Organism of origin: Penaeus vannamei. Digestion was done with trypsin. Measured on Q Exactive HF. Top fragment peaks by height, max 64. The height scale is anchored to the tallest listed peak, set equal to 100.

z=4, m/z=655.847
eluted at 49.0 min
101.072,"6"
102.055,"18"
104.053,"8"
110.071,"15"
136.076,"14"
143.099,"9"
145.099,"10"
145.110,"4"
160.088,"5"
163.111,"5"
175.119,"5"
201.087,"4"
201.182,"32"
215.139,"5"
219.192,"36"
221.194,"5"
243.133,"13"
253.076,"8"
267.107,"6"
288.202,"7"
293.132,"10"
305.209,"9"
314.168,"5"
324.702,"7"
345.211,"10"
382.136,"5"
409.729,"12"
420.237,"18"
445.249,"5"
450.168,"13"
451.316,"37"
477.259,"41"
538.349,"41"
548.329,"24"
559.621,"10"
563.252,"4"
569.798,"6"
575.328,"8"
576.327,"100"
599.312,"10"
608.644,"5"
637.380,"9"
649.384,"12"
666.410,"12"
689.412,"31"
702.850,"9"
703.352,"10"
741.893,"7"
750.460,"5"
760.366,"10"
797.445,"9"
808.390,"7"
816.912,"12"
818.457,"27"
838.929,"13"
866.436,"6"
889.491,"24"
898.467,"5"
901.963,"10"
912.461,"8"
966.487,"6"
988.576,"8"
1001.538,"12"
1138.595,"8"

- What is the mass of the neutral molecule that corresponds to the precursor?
  In daltons, 2619.359, from (m/z − 1.00728) × 4.

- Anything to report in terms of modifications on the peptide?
  Yes, it carries an iTRAQ 8-plex tag on the N-terminus and an iTRAQ 8-plex tag on K18.

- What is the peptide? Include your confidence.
  [+304.2054]-DGVIEAVIDHEHGFMQSK[+304.2054]
Probability: 99%

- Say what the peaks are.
  y1	451.316
y2	538.349
y3	666.410
y4	797.445
y6	1001.538
y7	1138.595
y7(2+)	569.798
y9(2+)	702.850
y10(2+)	760.366
y11(2+)	816.912
y12(2+)	866.436
y13(2+)	901.963
y14(2+)	966.487
b1	420.237
b2	477.259
b3	576.327
b4	689.412
b5	818.457
b6	889.491
b11(2+)	741.893
b13(2+)	838.929
b13(3+)	559.621
b14(2+)	912.461
b14(3+)	608.644
y3-NH3	649.384
y3-H2O(2+)	324.702
y11-NH3(2+)	808.390
a3	548.329
EA internal	201.087
IE-CO internal	215.139
IE internal	243.133
HE internal	267.107
IEA internal	314.168
DHE internal	382.136
imm. Q	101.072
imm. E	102.055
imm. M	104.053
imm. H	110.071
intact tag	305.209
y9(2+) isotope	703.352

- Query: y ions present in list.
  y1, y2, y3, y4, y6, y7, y9, y10, y11, y12, y13 and y14.

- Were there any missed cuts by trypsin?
  Zero missed sites.

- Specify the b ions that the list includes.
  b1, b2, b3, b4, b5, b6, b11, b13 and b14.

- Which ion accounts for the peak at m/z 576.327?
  You are looking at b3 at m/z 576.327, which corresponds to the first 3 residues (DGV), charge 1+.